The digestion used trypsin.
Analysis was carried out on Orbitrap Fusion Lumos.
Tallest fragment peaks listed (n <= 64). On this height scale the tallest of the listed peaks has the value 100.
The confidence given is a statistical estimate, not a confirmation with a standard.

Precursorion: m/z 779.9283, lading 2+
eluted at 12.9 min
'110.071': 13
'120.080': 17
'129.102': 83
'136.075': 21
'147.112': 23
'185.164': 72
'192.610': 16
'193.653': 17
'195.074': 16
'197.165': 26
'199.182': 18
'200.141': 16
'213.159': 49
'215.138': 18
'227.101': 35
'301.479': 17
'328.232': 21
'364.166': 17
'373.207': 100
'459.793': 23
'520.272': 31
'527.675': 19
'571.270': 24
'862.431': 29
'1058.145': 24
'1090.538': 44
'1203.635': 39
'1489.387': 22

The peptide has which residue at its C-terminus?
Lysine, i.e. K.

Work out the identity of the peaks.
147.112 is y1+ +K | 373.207 is y3+ +PE | 520.272 is y4+ +F | 862.431 is y7+ +VNE | 1090.538 is y9+ +DL | 1203.635 is y10+ +L | 129.102 is y1-H2O+ | 328.232 is a3+ | 120.080 is Imm-F

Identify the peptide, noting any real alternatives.
KNILDLVNEFPEK
Certainty: 0.99

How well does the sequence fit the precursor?
The calculated value is m/z 779.9274, and the resulting error is +1.1 ppm.

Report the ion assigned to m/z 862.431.
m/z 862.431 = y7+; the last 7 residues (VNEFPEK), charge 1+.

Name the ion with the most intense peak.
That's y3+ at m/z 373.207, in other words the last 3 residues (PEK), charge 1+.

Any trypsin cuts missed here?
1 found, after K1.